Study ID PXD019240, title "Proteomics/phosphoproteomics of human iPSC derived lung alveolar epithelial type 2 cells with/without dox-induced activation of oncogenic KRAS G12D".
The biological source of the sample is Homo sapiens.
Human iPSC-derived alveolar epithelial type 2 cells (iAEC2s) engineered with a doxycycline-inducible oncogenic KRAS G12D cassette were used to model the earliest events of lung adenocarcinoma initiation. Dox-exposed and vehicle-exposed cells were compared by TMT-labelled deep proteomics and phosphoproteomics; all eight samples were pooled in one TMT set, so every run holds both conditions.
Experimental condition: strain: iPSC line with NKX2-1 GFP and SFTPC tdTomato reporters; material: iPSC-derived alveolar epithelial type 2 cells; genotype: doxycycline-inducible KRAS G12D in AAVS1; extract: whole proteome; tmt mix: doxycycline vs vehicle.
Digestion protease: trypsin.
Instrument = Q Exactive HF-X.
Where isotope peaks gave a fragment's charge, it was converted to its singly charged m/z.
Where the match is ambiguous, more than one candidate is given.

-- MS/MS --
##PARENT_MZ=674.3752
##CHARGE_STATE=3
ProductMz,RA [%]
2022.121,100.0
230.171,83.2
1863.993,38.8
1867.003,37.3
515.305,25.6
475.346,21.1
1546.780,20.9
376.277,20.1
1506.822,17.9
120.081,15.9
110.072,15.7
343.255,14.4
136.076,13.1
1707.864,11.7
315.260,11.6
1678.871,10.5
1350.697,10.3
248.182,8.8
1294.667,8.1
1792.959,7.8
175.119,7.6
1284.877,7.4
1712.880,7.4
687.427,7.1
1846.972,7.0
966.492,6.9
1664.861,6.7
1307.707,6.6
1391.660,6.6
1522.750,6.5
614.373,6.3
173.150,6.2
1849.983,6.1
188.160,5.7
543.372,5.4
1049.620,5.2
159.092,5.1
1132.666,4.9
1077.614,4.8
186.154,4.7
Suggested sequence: [TMT6plex]-LGDVISIQPC[Carbamidomethyl]PDVK[TMT6plex], carrying a sodium ion in place of a proton (+21.982 Da) at an undetermined site, 0.90
Protein match: Transitional endoplasmic reticulum ATPase (VCP, P55072)
Protein's organism: Homo sapiens
Ions assigned: 376.277 y1; 475.346 y2; 966.492 y6; 1294.667 y9; 1506.822 y11; 1678.871 y13; 343.255 b1; 515.305 b3; 614.373 b4; 1546.780 b12; 315.260 a1; 230.171 tag ion